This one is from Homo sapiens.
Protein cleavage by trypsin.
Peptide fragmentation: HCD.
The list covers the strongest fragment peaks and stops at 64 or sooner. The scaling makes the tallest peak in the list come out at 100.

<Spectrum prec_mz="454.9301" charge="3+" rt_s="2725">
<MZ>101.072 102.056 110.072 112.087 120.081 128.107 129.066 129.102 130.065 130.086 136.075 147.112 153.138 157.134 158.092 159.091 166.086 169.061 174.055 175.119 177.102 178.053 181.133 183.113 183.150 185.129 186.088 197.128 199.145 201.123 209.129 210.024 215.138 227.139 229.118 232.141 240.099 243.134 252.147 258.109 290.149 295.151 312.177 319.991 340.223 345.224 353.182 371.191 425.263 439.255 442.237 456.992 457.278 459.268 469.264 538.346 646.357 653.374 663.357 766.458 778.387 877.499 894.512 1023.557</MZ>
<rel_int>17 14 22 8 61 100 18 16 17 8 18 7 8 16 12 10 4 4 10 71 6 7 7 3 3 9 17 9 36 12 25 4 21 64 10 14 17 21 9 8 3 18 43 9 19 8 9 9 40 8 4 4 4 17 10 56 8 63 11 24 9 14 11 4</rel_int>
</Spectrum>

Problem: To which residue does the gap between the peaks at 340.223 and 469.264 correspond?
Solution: For a gap of 129.041, the match is glutamate (E), with residue mass 129.043.

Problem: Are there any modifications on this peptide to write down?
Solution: Yes: acetylation on the N-terminus.

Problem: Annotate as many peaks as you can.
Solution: 101.072 Imm-Q, 102.056 Imm-E, 110.072 Imm-H, 112.087 Imm-R-NH3, 128.107 a1, 157.134 int AL-CO, 158.092 y1-NH3, 175.119 y1, 185.129 int AL, 199.145 a2, 201.123 int ID-CO, 209.129 b2-H2O, 215.138 int LE-CO, 227.139 b2, 229.118 int ID, 240.099 int EQ-H2O, 243.134 int LE, 258.109 int EQ, 295.151 y2-NH3, 312.177 y2, 340.223 b3, 353.182 int LEQ-H2O, 371.191 int LEQ, 425.263 y3, 469.264 b4, 538.346 y4, 653.374 y5, 766.458 y6, 894.512 y7, 1023.557 y8

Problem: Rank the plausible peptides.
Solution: [Acetyl]-LALEQIDLIHR (prob. 99%)

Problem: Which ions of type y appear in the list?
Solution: y1, y2, y3, y4, y5, y6, y7 and y8.

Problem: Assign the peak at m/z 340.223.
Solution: Ion: b3. m/z: 340.223. Corresponds to the first 3 residues (LAL), charge 1+.

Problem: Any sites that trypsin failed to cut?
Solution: No site was missed.

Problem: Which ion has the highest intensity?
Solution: Ion: a1. m/z: 128.107. Corresponds to the first residue (L), charge 1+, minus CO.